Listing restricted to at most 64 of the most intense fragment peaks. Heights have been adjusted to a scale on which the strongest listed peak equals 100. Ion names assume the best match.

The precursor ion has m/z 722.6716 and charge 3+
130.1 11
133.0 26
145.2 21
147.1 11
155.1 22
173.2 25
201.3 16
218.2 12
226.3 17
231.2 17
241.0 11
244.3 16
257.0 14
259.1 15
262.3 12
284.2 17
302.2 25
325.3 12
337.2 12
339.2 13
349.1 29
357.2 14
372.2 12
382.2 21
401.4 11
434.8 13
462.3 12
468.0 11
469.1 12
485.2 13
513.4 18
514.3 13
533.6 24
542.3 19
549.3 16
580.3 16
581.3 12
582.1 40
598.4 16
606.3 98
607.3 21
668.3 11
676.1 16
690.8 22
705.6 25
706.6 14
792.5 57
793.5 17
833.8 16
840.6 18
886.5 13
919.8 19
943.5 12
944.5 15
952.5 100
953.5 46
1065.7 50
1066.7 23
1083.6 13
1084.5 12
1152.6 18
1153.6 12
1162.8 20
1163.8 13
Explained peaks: 147.1: y1 +K | 262.3: y2 +D | 349.1: y3 +S | 462.3: y4 +L | 549.3: y5 +S | 606.3: y6 +G | 792.5: y8 +SV | 952.5: y9 +C(cam) | 1065.7: y10 +L | 533.6: y10^2+ | 1152.6: y11 +S | 155.1: b2 +GP | 382.2: b4 +LN | 598.4: b6 +SE | 886.5: b9 +SSN | 130.1: y1-17 | 580.3: b6-18 | 668.3: b7-17 | 1083.6: b11-18 | 542.3: b11-18^2+ | 607.3: y6 13C | 793.5: y8 13C | 953.5: y9 13C | 1066.7: y10 13C | 1153.6: y11 13C
Rank 1: GPLNSESSNQSLC(cam)SVGSLSDK
Estimated probability: 0.99
PTMs: carbamidomethylation on C13; Elemental formula: C86H144N26O37S; Calculated monoisotopic mass: 2164.9906 Da; Backbone bonds with an ion: 14 of 20; Taxon: Homo sapiens; Observed mass: 2164.993 Da

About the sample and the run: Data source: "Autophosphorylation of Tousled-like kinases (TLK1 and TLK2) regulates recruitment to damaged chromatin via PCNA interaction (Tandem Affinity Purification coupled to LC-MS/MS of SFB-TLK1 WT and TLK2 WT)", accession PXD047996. Sample source (organism): Homo sapiens. The study asks how Tousled-like kinases TLK1 and TLK2 are recruited to damaged chromatin. This dataset holds tandem affinity purification mass spectrometry of tagged wild-type TLK1 and TLK2 expressed in HEK293T cells to identify their interaction partners. Sample details: strain: HEK293T; material: cell lysate, soluble fraction; genotype: overexpression of SFB-tagged TLK2 wild type; treatment: bait SFB-TLK2; time: 24 hours after transfection; medium: DMEM with 10% fetal bovine serum; extract: tandem affinity purification (streptavidin, S-protein). Spectra were acquired on Orbitrap Fusion. Expect fragment mass errors of up to 0.5 m/z.